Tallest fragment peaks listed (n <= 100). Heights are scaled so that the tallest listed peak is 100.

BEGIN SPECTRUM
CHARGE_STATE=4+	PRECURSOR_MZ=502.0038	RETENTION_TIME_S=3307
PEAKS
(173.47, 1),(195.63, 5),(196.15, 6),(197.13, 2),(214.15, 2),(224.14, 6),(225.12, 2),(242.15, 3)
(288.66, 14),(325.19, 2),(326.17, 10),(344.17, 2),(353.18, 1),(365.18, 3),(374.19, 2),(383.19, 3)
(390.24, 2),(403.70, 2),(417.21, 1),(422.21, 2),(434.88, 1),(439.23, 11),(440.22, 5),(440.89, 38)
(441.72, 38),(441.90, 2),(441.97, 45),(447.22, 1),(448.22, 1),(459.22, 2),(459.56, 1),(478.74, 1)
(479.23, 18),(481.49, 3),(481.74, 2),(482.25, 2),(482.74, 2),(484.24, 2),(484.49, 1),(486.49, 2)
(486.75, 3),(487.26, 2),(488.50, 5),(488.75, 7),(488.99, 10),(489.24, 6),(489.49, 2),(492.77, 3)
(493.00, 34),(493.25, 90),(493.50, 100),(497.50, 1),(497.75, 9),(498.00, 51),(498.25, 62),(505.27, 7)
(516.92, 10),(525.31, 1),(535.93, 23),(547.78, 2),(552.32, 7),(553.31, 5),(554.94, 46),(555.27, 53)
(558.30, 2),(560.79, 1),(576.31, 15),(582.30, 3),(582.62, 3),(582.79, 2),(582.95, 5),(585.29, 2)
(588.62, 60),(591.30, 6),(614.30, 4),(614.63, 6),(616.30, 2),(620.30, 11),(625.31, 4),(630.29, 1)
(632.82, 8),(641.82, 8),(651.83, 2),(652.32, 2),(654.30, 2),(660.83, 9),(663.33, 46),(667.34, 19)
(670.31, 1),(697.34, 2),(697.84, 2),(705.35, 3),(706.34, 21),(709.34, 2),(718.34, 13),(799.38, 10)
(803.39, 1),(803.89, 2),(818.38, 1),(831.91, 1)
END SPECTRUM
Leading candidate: QLTGGLDAERASTEADRSK - 0.99
Modified residues: none
Formula: C80H137N27O33
Theoretical neutral mass: 2003.9872 Da
Intensity explained: 53%
Cleavages seen: 16 of 18
Species: Mus musculus
Explained peaks:
y3: 390.24
y3++: 195.63
y4: 505.27
y5: 576.31
y5++: 288.66
y6: 705.35
y6++: 353.18
y7++: 403.70
y8++: 447.22
y9++: 482.74
y10++: 560.79
y10+++: 374.19
y11++: 625.31
y11+++: 417.21
y12++: 660.83
y12+++: 440.89
y13++: 718.34
y13+++: 479.23
y14+++: 516.92
y15++: 803.39
y15+++: 535.93
y16++: 831.91
y16+++: 554.94
y17+++: 588.62
y17++++: 441.72
b2: 242.15
b18+++: 620.30
y4-H2O: 487.26
y5-H2O: 558.30
y6-H2O++: 344.17
y11-H2O++: 616.30
y12-H2O++: 651.83
y12-NH3++: 652.32
y13-H2O++: 709.34
b2-H2O: 224.14
b2-NH3: 225.12
b3-H2O: 325.19
b3-NH3: 326.17
b4-NH3: 383.19
b5-H2O: 439.23
b5-NH3: 440.22
b6-H2O: 552.32
b7-H2O: 667.34
b11-H2O++: 547.78
b13-H2O++: 641.82
b14-H2O++: 706.34
b16-H2O++: 799.38
a2: 214.15
precursor-H2O++++: 497.50
precursor-NH3++++: 497.75
y17++++ M+1: 441.97
y16+++ M+1: 555.27
y15++ M+1: 803.89

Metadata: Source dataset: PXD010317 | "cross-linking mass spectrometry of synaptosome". Sample origin: Mus musculus. Recorded for this sample: run type: fraction series; strain: C57BL/6; material: hippocampus; extract: synaptosome fraction; treatment: DSSO cross-linking; fraction: SCX fraction 17. Digest: trypsin. Spectra were acquired by CID fragmentation; the instrument was LTQ Orbitrap Elite.